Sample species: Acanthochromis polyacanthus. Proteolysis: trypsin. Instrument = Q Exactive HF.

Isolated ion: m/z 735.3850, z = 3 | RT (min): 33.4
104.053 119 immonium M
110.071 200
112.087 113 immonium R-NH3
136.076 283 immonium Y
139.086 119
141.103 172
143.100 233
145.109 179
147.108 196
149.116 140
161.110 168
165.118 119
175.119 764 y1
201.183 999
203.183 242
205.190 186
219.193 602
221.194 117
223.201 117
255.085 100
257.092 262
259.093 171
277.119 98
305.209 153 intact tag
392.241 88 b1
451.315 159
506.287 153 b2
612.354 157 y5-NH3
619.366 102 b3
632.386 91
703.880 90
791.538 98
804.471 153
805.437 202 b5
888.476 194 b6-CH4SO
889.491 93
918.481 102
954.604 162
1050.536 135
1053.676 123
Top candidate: [+304.2054]-SNIDAM[+15.9949]FEAYIANLRR (confidence 90%)
Calculated monoisotopic mass: 2203.1362 Da
Precursor error: -1.4 ppm
Cleavages seen: 5 of 15
Observed mass: 2203.133 Da
Order taken from the database: D4-A5, M6-R15